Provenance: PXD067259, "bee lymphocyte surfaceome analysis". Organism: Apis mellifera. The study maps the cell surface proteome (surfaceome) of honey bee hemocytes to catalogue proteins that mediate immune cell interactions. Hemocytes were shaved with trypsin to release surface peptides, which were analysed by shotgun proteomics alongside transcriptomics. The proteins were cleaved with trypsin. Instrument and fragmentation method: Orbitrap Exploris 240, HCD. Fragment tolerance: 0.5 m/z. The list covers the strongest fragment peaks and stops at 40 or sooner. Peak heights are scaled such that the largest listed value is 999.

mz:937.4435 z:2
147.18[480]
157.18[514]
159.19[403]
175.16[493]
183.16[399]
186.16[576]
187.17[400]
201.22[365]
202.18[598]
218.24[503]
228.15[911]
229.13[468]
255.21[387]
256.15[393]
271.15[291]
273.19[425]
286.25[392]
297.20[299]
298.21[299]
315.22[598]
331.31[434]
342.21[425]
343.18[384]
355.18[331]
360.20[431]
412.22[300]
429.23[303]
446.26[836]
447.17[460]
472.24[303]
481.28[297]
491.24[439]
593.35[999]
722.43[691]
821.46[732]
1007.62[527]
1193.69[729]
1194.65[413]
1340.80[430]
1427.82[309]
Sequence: SSANSSFGESVVEFDLAK
Match probability: 99%
Lower-ranked matches: none found
Molecular formula: C81H124N20O31 | Calculated mass: 1872.8741 Da | Mass error: -0.9 ppm | Backbone bonds with an ion: 12 of 17 | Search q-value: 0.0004 | From protein: Fatty acid synthase (412815, A0A7M7H069) | Protein positions: 875-892 | Organism: Apis mellifera | Peptide ends: one end was not made by the enzyme
Fragment assignments: 147.18: y1+ or a2+ | 175.16: b2+ | 218.24: y2+ | 228.15: b3-H2O+ | 331.31: y3+ | 342.21: b4-H2O+ | 360.20: b4+ | 429.23: b5-H2O+ | 446.26: y4+ | 593.35: y5+ | 722.43: y6+ | 821.46: y7+ | 1007.62: y9+ | 1193.69: y11+ | 1194.65: y11+ iso1 | 1340.80: y12+ | 1427.82: y13+